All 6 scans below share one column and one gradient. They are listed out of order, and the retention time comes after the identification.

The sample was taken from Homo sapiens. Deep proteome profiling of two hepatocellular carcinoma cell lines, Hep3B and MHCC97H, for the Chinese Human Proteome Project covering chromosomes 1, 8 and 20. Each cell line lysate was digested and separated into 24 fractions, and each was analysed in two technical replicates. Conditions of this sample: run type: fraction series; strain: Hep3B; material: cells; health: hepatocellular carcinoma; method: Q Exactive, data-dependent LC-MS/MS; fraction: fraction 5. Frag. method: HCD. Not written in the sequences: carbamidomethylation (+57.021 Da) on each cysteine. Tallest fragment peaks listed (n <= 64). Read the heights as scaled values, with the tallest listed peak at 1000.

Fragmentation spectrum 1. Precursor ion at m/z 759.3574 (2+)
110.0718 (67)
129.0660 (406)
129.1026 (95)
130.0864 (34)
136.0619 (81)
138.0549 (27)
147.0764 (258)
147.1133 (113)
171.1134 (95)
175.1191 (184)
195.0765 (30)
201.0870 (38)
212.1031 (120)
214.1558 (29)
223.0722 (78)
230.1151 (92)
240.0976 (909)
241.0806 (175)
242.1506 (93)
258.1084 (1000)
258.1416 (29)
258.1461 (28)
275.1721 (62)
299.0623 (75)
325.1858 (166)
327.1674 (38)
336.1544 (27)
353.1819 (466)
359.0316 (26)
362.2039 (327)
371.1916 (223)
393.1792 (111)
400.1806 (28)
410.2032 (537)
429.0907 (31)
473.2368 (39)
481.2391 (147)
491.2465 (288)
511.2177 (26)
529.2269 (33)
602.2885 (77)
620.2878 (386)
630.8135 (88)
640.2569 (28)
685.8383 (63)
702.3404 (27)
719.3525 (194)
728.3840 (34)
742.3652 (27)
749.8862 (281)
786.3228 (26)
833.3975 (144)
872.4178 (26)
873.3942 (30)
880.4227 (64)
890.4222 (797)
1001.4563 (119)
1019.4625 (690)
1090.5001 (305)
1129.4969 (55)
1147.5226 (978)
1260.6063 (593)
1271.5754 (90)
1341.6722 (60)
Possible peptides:
  EQLGAEGNVEESQK, probability 99%
Interpreted peaks:
110.0718 (67) (unassigned)
129.0660 (406) (internal GA)
129.1026 (95) (y(1)-18)
130.0864 (34) (y(1)-17)
136.0619 (81) (unassigned)
138.0549 (27) (unassigned)
147.0764 (258) (unassigned)
147.1133 (113) (y(1))
171.1134 (95) (internal LG)
175.1191 (184) (unassigned)
195.0765 (30) (unassigned)
201.0870 (38) (internal AE)
212.1031 (120) (unassigned)
214.1558 (29) (internal QL-28)
223.0722 (78) (unassigned)
230.1151 (92) (a(2))
240.0976 (909) (b(2)-18)
241.0806 (175) (b(2)-17)
242.1506 (93) (internal QL)
258.1084 (1000) (b(2))
258.1416 (29) (unassigned)
258.1461 (28) (y(2)-17)
275.1721 (62) (y(2))
299.0623 (75) (unassigned)
325.1858 (166) (unassigned)
327.1674 (38) (unassigned)
336.1544 (27) (unassigned)
353.1819 (466) (b(3)-18)
359.0316 (26) (unassigned)
362.2039 (327) (y(3))
371.1916 (223) (b(3))
393.1792 (111) (unassigned)
400.1806 (28) (internal EGNV)
410.2032 (537) (b(4)-18)
429.0907 (31) (unassigned)
473.2368 (39) (y(4)-18)
481.2391 (147) (b(5)-18)
491.2465 (288) (y(4))
511.2177 (26) (unassigned)
529.2269 (33) (unassigned)
602.2885 (77) (unassigned)
620.2878 (386) (y(5))
630.8135 (88) (unassigned)
640.2569 (28) (unassigned)
685.8383 (63) (unassigned)
702.3404 (27) (unassigned)
719.3525 (194) (y(6))
728.3840 (34) (unassigned)
742.3652 (27) (unassigned)
749.8862 (281) (unassigned)
786.3228 (26) (unassigned)
833.3975 (144) (y(7))
872.4178 (26) (y(8)-18)
873.3942 (30) (y(8)-17)
880.4227 (64) (b(9)-18)
890.4222 (797) (y(8))
1001.4563 (119) (y(9)-18)
1019.4625 (690) (y(9))
1090.5001 (305) (y(10))
1129.4969 (55) (unassigned)
1147.5226 (978) (y(11))
1260.6063 (593) (y(12))
1271.5754 (90) (unassigned)
1341.6722 (60) (unassigned)
RT (min): 15.0

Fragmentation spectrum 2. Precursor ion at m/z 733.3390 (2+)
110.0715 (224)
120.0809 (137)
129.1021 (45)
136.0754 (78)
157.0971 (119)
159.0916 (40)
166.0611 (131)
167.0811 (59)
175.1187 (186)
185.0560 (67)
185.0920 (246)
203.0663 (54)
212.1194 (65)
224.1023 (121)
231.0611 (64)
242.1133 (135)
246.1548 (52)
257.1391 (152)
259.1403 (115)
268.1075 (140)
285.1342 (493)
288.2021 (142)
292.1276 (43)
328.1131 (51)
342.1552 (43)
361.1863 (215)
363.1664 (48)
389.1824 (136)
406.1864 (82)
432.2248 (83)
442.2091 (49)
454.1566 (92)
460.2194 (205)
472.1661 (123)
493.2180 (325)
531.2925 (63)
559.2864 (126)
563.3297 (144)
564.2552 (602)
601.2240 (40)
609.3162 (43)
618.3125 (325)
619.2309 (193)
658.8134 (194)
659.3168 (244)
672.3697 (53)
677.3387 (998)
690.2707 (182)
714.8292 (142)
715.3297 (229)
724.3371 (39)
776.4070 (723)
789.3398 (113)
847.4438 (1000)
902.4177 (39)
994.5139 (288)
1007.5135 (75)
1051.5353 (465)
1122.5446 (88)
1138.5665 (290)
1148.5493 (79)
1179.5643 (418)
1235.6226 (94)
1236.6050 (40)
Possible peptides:
  DDPSGFAVLASCAR, probability 99%
Interpreted peaks:
110.0715 (224) (unassigned)
120.0809 (137) (immonium F)
129.1021 (45) (unassigned)
136.0754 (78) (unassigned)
157.0971 (119) (internal PS-28)
159.0916 (40) (unassigned)
166.0611 (131) (unassigned)
167.0811 (59) (internal PS-18)
175.1187 (186) (y(1))
185.0560 (67) (unassigned)
185.0920 (246) (internal PS)
203.0663 (54) (a(2))
212.1194 (65) (unassigned)
224.1023 (121) (internal PSG-18)
231.0611 (64) (b(2))
242.1133 (135) (internal PSG)
246.1548 (52) (y(2))
257.1391 (152) (unassigned)
259.1403 (115) (unassigned)
268.1075 (140) (unassigned)
285.1342 (493) (unassigned)
288.2021 (142) (unassigned)
292.1276 (43) (internal SGF)
328.1131 (51) (b(3))
342.1552 (43) (unassigned)
361.1863 (215) (unassigned)
363.1664 (48) (internal SGFA)
389.1824 (136) (internal PSGF)
406.1864 (82) (y(3))
432.2248 (83) (unassigned)
442.2091 (49) (unassigned)
454.1566 (92) (b(5)-18)
460.2194 (205) (internal PSGFA)
472.1661 (123) (b(5))
493.2180 (325) (y(4))
531.2925 (63) (unassigned)
559.2864 (126) (internal PSGFAV)
563.3297 (144) (unassigned)
564.2552 (602) (y(5))
601.2240 (40) (b(6)-18)
609.3162 (43) (unassigned)
618.3125 (325) (y(12)^2+)
619.2309 (193) (b(6))
658.8134 (194) (unassigned)
659.3168 (244) (unassigned)
672.3697 (53) (unassigned)
677.3387 (998) (y(6))
690.2707 (182) (b(7))
714.8292 (142) (unassigned)
715.3297 (229) (unassigned)
724.3371 (39) (p-18^2+)
776.4070 (723) (y(7))
789.3398 (113) (b(8))
847.4438 (1000) (y(8))
902.4177 (39) (b(9))
994.5139 (288) (y(9))
1007.5135 (75) (unassigned)
1051.5353 (465) (y(10))
1122.5446 (88) (unassigned)
1138.5665 (290) (y(11))
1148.5493 (79) (unassigned)
1179.5643 (418) (unassigned)
1235.6226 (94) (y(12))
1236.6050 (40) (unassigned)
RT (min): 32.9

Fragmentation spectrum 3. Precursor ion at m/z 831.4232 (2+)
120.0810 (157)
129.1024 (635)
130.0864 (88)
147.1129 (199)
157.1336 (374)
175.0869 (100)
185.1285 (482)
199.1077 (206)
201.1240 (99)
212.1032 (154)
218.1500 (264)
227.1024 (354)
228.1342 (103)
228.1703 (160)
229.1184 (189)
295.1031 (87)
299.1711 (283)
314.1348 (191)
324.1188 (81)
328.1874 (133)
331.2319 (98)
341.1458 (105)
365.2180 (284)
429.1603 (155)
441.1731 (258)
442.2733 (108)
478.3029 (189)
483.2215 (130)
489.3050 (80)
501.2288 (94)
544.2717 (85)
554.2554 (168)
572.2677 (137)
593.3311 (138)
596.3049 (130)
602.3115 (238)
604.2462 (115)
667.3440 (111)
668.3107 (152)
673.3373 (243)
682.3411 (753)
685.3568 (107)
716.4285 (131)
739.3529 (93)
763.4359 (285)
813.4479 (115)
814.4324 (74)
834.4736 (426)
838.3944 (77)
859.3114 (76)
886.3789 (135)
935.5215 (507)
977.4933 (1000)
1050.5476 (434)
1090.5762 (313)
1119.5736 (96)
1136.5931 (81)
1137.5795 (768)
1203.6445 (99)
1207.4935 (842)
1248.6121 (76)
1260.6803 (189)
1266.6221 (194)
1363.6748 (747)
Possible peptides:
  ALNPESN(+0.98)TAGLDIFAK, probability 99%
Interpreted peaks:
120.0810 (157) (immonium F)
129.1024 (635) (y(1)-18)
130.0864 (88) (y(1)-17)
147.1129 (199) (y(1))
157.1336 (374) (a(2))
175.0869 (100) (unassigned)
185.1285 (482) (b(2))
199.1077 (206) (internal PE-28)
201.1240 (99) (y(2)-17)
212.1032 (154) (internal NP)
218.1500 (264) (y(2))
227.1024 (354) (internal PE)
228.1342 (103) (internal LN)
228.1703 (160) (unassigned)
229.1184 (189) (internal LD)
295.1031 (87) (unassigned)
299.1711 (283) (b(3))
314.1348 (191) (internal PES)
324.1188 (81) (unassigned)
328.1874 (133) (unassigned)
331.2319 (98) (unassigned)
341.1458 (105) (internal NPE)
365.2180 (284) (y(3))
429.1603 (155) (internal PESN(+0.98))
441.1731 (258) (unassigned)
442.2733 (108) (unassigned)
478.3029 (189) (y(4))
483.2215 (130) (unassigned)
489.3050 (80) (unassigned)
501.2288 (94) (unassigned)
544.2717 (85) (unassigned)
554.2554 (168) (unassigned)
572.2677 (137) (unassigned)
593.3311 (138) (y(5))
596.3049 (130) (unassigned)
602.3115 (238) (unassigned)
604.2462 (115) (unassigned)
667.3440 (111) (unassigned)
668.3107 (152) (unassigned)
673.3373 (243) (y(13)-18^2+)
682.3411 (753) (y(13)^2+)
685.3568 (107) (unassigned)
716.4285 (131) (unassigned)
739.3529 (93) (unassigned)
763.4359 (285) (y(7))
813.4479 (115) (unassigned)
814.4324 (74) (unassigned)
834.4736 (426) (y(8))
838.3944 (77) (unassigned)
859.3114 (76) (unassigned)
886.3789 (135) (unassigned)
935.5215 (507) (y(9))
977.4933 (1000) (unassigned)
1050.5476 (434) (y(10))
1090.5762 (313) (unassigned)
1119.5736 (96) (y(11)-18)
1136.5931 (81) (unassigned)
1137.5795 (768) (y(11))
1203.6445 (99) (unassigned)
1207.4935 (842) (unassigned)
1248.6121 (76) (y(12)-18)
1260.6803 (189) (unassigned)
1266.6221 (194) (y(12))
1363.6748 (747) (y(13))
RT (min): 38.1

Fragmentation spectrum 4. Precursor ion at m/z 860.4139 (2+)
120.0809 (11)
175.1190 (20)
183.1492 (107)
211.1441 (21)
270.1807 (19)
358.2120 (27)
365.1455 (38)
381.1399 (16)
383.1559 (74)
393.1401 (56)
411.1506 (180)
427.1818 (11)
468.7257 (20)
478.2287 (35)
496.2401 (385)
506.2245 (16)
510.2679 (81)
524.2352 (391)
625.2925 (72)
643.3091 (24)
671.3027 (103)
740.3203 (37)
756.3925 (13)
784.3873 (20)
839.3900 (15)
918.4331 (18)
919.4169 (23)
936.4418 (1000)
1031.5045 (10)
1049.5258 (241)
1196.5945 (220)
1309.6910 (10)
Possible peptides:
  (-17.03)-QDSPIFLPVDDTSFR, probability 99%
Interpreted peaks:
120.0809 (11) (immonium F)
175.1190 (20) (y(1))
183.1492 (107) (internal PI-28)
211.1441 (21) (internal PI)
270.1807 (19) (unassigned)
358.2120 (27) (internal PIF)
365.1455 (38) (unassigned)
381.1399 (16) (unassigned)
383.1559 (74) (a(4))
393.1401 (56) (b(4)-18)
411.1506 (180) (b(4))
427.1818 (11) (internal PVDD)
468.7257 (20) (y(8)^2+)
478.2287 (35) (unassigned)
496.2401 (385) (a(5))
506.2245 (16) (b(5)-18)
510.2679 (81) (y(4))
524.2352 (391) (b(5))
625.2925 (72) (y(5))
643.3091 (24) (a(6))
671.3027 (103) (b(6))
740.3203 (37) (y(6))
756.3925 (13) (a(7))
784.3873 (20) (b(7))
839.3900 (15) (y(7))
918.4331 (18) (y(8)-18)
919.4169 (23) (y(8)-17)
936.4418 (1000) (y(8))
1031.5045 (10) (unassigned)
1049.5258 (241) (y(9))
1196.5945 (220) (y(10))
1309.6910 (10) (unassigned)
RT (min): 48.8

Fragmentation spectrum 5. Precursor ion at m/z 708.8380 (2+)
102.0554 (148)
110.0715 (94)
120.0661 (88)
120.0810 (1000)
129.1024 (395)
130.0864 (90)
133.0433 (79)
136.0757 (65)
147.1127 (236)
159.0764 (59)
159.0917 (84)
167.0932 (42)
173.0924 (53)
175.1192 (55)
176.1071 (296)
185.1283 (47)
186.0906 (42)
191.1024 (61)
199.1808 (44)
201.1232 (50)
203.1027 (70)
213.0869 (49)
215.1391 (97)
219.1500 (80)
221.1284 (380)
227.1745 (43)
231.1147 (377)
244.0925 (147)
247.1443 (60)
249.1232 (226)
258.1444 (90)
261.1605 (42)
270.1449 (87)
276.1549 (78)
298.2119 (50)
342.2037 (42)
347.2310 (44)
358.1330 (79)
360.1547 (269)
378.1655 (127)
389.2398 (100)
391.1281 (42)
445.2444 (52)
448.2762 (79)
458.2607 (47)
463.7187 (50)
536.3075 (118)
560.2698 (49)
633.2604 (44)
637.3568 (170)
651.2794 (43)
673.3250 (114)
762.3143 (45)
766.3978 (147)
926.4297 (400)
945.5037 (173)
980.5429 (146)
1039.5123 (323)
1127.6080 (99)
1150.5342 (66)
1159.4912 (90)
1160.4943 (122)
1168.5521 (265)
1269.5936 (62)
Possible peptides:
  FTELCETFLEK, probability 99%
Interpreted peaks:
102.0554 (148) (immonium E)
110.0715 (94) (unassigned)
120.0661 (88) (unassigned)
120.0810 (1000) (immonium F)
129.1024 (395) (y(1)-18)
130.0864 (90) (y(1)-17)
133.0433 (79) (immonium C(cam))
136.0757 (65) (unassigned)
147.1127 (236) (y(1))
159.0764 (59) (unassigned)
159.0917 (84) (unassigned)
167.0932 (42) (unassigned)
173.0924 (53) (unassigned)
175.1192 (55) (unassigned)
176.1071 (296) (unassigned)
185.1283 (47) (unassigned)
186.0906 (42) (unassigned)
191.1024 (61) (unassigned)
199.1808 (44) (unassigned)
201.1232 (50) (unassigned)
203.1027 (70) (unassigned)
213.0869 (49) (unassigned)
215.1391 (97) (unassigned)
219.1500 (80) (unassigned)
221.1284 (380) (a(2))
227.1745 (43) (unassigned)
231.1147 (377) (b(2)-18)
244.0925 (147) (unassigned)
247.1443 (60) (unassigned)
249.1232 (226) (b(2))
258.1444 (90) (y(2)-18)
261.1605 (42) (internal FL)
270.1449 (87) (unassigned)
276.1549 (78) (y(2))
298.2119 (50) (unassigned)
342.2037 (42) (unassigned)
347.2310 (44) (unassigned)
358.1330 (79) (unassigned)
360.1547 (269) (b(3)-18)
378.1655 (127) (b(3))
389.2398 (100) (y(3))
391.1281 (42) (internal CET)
445.2444 (52) (unassigned)
448.2762 (79) (unassigned)
458.2607 (47) (unassigned)
463.7187 (50) (y(7)^2+)
536.3075 (118) (y(4))
560.2698 (49) (unassigned)
633.2604 (44) (unassigned)
637.3568 (170) (y(5))
651.2794 (43) (b(5))
673.3250 (114) (unassigned)
762.3143 (45) (b(6)-18)
766.3978 (147) (y(6))
926.4297 (400) (y(7))
945.5037 (173) (unassigned)
980.5429 (146) (unassigned)
1039.5123 (323) (y(8))
1127.6080 (99) (unassigned)
1150.5342 (66) (y(9)-18)
1159.4912 (90) (unassigned)
1160.4943 (122) (unassigned)
1168.5521 (265) (y(9))
1269.5936 (62) (y(10))
RT (min): 34.8

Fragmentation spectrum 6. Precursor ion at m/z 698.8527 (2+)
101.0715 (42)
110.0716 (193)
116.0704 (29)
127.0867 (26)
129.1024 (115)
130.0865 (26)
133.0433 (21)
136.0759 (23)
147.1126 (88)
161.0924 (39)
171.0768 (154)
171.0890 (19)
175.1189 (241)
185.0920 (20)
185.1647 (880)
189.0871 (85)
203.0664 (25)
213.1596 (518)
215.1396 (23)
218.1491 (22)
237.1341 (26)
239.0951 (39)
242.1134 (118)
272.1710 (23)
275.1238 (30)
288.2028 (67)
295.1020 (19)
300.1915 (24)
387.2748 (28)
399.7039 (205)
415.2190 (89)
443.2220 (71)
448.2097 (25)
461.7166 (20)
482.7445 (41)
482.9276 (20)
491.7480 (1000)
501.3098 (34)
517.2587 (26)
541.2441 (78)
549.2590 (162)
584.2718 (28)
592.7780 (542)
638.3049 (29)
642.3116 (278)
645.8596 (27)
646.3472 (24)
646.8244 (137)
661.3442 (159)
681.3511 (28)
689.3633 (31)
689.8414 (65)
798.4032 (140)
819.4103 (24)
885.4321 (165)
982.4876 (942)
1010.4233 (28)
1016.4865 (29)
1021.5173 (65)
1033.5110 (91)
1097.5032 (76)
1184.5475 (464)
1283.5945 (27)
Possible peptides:
  IVSDPSHCNVLR, probability 99%
Interpreted peaks:
101.0715 (42) (unassigned)
110.0716 (193) (immonium H)
116.0704 (29) (unassigned)
127.0867 (26) (unassigned)
129.1024 (115) (unassigned)
130.0865 (26) (unassigned)
133.0433 (21) (immonium C(cam))
136.0759 (23) (unassigned)
147.1126 (88) (unassigned)
161.0924 (39) (unassigned)
171.0768 (154) (unassigned)
171.0890 (19) (unassigned)
175.1189 (241) (y(1))
185.0920 (20) (internal PS)
185.1647 (880) (a(2))
189.0871 (85) (unassigned)
203.0664 (25) (internal SD)
213.1596 (518) (b(2))
215.1396 (23) (unassigned)
218.1491 (22) (unassigned)
237.1341 (26) (unassigned)
239.0951 (39) (unassigned)
242.1134 (118) (unassigned)
272.1710 (23) (unassigned)
275.1238 (30) (unassigned)
288.2028 (67) (y(2))
295.1020 (19) (unassigned)
300.1915 (24) (b(3))
387.2748 (28) (y(3))
399.7039 (205) (y(6)^2+)
415.2190 (89) (b(4))
443.2220 (71) (y(7)^2+)
448.2097 (25) (unassigned)
461.7166 (20) (unassigned)
482.7445 (41) (y(8)-18^2+)
482.9276 (20) (unassigned)
491.7480 (1000) (y(8)^2+)
501.3098 (34) (y(4))
517.2587 (26) (unassigned)
541.2441 (78) (unassigned)
549.2590 (162) (y(9)^2+)
584.2718 (28) (unassigned)
592.7780 (542) (y(10)^2+)
638.3049 (29) (unassigned)
642.3116 (278) (y(11)^2+)
645.8596 (27) (unassigned)
646.3472 (24) (unassigned)
646.8244 (137) (unassigned)
661.3442 (159) (y(5))
681.3511 (28) (unassigned)
689.3633 (31) (unassigned)
689.8414 (65) (p-18^2+)
798.4032 (140) (y(6))
819.4103 (24) (unassigned)
885.4321 (165) (y(7))
982.4876 (942) (y(8))
1010.4233 (28) (unassigned)
1016.4865 (29) (unassigned)
1021.5173 (65) (unassigned)
1033.5110 (91) (unassigned)
1097.5032 (76) (y(9))
1184.5475 (464) (y(10))
1283.5945 (27) (unassigned)
RT (min): 17.2